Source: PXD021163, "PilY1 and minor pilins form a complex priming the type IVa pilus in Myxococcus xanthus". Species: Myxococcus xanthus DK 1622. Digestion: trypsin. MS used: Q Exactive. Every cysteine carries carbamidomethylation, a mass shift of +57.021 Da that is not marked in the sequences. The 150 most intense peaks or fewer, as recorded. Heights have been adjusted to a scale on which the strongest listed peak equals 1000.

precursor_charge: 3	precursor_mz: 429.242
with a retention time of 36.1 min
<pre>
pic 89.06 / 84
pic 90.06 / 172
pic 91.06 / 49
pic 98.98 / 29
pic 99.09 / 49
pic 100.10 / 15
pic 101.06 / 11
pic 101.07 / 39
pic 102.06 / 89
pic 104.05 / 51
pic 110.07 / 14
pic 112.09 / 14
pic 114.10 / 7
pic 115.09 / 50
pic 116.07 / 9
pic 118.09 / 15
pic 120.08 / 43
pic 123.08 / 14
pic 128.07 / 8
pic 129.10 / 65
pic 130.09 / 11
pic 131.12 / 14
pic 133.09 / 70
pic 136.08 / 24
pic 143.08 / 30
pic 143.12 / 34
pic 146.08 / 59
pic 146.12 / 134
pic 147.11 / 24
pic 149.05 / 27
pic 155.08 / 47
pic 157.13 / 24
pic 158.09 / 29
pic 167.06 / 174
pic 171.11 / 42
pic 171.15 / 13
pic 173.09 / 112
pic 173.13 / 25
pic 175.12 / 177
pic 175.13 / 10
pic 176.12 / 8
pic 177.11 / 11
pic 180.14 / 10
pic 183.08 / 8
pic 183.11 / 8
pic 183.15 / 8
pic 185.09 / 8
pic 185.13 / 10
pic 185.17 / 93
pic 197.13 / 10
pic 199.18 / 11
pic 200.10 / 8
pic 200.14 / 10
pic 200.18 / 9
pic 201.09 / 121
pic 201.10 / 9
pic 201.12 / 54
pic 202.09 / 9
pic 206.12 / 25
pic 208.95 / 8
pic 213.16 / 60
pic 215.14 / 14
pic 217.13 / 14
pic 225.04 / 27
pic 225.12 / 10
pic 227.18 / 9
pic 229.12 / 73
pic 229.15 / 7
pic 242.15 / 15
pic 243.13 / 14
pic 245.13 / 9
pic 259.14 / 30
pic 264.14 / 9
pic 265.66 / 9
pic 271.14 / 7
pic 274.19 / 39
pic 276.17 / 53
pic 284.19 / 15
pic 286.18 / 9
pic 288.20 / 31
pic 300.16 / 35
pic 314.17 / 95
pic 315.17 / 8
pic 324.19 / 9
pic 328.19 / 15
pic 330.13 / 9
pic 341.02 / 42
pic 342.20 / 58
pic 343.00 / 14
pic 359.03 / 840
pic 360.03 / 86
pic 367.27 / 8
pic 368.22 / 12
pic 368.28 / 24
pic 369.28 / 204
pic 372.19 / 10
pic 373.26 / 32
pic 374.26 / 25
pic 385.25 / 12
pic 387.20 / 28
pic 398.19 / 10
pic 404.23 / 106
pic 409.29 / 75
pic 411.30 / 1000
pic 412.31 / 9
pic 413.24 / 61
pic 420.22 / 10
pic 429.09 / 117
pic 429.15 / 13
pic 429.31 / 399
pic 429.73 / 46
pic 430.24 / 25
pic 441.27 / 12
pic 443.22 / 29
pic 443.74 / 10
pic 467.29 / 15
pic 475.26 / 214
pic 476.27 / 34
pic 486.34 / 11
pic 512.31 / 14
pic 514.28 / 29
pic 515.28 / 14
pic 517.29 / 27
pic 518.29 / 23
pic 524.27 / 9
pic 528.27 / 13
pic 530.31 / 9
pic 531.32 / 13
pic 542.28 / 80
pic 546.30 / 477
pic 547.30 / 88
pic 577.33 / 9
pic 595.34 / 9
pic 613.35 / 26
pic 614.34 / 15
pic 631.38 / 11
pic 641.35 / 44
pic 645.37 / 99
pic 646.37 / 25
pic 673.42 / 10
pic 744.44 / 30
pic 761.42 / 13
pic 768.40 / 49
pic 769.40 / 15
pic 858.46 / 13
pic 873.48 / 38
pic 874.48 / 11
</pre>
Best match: AELVEVVAAQTR
Confidence in the match: secure
Modifications: none
Molecular formula: C55H96N16O19
Monoisotopic mass: 1284.7038 Da
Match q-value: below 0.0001
Neutral mass: 1284.704 Da
Order taken from the database: A1-E2
Fragment annotation:
- 101.07: Imm-Q
- 102.06: Imm-E
- 112.09: Imm-R-NH3
- 158.09: y1-NH3
- 173.09: a2
- 175.12: y1
- 176.12: y1+i
- 183.08: b2-H2O
- 201.09: b2
- 202.09: b2+i
- 242.15: internal-VAA
- 259.14: y2-NH3
- 271.14: internal-AAQ
- 276.17: y2
- 286.18: a3
- 314.17: b3
- 315.17: b3+i
- 324.19: internal-ELV-H2O
- 328.19: internal-VEV
- 342.20: internal-ELV
- 372.19: internal-AAQT
- 385.25: a4
- 387.20: y3-NH3
- 404.23: y3
- 413.24: b4
- 441.27: internal-LVEV
- 475.26: y4
- 476.27: y4+i
- 524.27: b5-H2O
- 542.28: b5
- 546.30: y5
- 547.30: y5+i
- 613.35: a6
- 641.35: b6
- 645.37: y6
- 646.37: y6+i
- 744.44: y7
- 873.48: y8
- 874.48: y8+i